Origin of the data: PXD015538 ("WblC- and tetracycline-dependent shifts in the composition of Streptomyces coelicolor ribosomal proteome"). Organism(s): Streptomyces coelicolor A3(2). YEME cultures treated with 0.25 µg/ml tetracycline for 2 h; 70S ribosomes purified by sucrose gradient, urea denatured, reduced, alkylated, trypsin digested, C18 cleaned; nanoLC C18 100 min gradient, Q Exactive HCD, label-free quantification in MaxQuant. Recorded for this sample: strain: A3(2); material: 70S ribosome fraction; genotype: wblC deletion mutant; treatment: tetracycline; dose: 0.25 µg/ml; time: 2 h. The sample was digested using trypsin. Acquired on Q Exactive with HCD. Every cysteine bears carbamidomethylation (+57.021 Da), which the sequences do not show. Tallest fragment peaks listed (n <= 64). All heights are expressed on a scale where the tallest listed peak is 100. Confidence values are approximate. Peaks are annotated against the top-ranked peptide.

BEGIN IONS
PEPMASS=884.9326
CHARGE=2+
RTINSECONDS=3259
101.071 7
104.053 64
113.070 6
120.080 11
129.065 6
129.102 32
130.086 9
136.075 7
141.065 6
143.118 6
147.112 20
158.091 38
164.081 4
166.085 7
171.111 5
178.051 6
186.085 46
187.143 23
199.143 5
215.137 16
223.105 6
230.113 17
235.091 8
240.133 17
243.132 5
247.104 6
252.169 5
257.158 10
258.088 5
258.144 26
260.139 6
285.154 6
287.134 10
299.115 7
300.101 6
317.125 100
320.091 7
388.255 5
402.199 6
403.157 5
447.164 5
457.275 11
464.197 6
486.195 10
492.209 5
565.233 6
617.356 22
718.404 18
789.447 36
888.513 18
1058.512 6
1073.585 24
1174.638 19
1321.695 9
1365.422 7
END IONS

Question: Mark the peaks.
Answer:
m/z 147.112: y1
m/z 388.255: y3
m/z 617.356: y5
m/z 718.404: y6
m/z 789.447: y7
m/z 888.513: y8
m/z 1073.585: y10
m/z 1174.638: y11
m/z 1321.695: y12
m/z 186.085: b2
m/z 317.125: b3
m/z 129.102: y1-H2O
m/z 130.086: y1-NH3
m/z 257.158: y2-H2O
m/z 258.144: y2-NH3
m/z 299.115: b3-H2O
m/z 300.101: b3-NH3
m/z 158.091: a2
m/z 143.118: internal-VA-CO
m/z 171.111: internal-VA
m/z 230.113: internal-TQ
m/z 285.154: internal-GQV
m/z 287.134: internal-TGQ
m/z 101.071: immonium Q
m/z 104.053: immonium M
m/z 120.080: immonium F

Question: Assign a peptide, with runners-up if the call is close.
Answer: NAMMFTGQVATTQLQK - very strong, 99%

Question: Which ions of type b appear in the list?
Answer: b2 and b3.

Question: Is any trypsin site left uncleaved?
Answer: There are none.